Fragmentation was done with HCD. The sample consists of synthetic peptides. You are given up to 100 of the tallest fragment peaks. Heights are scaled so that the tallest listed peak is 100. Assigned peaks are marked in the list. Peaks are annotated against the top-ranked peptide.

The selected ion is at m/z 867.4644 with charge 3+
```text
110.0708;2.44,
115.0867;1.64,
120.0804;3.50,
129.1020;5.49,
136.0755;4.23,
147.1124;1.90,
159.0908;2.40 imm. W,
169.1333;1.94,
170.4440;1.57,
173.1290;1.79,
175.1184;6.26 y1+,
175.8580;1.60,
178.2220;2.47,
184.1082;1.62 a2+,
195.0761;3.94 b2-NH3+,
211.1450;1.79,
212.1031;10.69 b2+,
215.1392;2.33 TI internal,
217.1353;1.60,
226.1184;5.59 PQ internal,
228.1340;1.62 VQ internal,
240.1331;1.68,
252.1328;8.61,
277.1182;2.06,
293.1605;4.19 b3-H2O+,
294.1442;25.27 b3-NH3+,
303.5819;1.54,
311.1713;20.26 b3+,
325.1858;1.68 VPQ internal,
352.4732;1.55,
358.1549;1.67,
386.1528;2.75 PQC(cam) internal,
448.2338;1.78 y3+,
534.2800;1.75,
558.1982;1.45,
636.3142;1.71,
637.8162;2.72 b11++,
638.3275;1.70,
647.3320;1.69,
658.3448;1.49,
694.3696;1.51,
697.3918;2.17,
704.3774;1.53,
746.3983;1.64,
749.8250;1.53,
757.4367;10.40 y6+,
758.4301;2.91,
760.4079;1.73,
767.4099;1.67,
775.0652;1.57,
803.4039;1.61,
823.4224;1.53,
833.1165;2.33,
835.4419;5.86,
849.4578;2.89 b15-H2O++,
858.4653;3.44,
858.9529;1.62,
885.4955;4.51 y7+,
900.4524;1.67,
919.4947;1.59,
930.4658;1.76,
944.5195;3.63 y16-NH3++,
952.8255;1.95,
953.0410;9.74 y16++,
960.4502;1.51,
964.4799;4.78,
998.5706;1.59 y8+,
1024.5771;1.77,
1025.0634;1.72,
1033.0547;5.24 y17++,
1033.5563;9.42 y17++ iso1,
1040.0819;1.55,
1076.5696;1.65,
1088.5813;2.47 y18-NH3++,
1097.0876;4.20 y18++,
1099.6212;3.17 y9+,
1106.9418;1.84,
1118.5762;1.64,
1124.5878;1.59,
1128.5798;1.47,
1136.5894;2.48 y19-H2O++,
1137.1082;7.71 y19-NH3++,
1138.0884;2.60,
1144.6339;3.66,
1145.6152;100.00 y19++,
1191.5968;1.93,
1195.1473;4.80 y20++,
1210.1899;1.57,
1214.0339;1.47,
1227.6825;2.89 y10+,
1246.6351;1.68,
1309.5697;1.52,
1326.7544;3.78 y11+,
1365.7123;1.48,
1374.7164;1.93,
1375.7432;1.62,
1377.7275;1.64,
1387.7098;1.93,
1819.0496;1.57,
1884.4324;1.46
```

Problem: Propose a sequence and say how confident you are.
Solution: NPVPQC(cam)PPRLDVQTIQPVLWSR, high

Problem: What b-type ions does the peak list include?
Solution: b2, b3 and b11.

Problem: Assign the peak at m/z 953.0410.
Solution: The ion observed at m/z 953.0410 is y16++. It represents the last 16 residues (PPRLDVQTIQPVLWSR), charge 2+.

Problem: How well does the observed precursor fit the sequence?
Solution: Calculation gives m/z 867.4637, hence an error of +0.8 ppm.

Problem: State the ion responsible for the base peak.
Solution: The ion observed at m/z 1145.6152 is y19++. It represents the last 19 residues (PQCPPRLDVQTIQPVLWSR), charge 2+.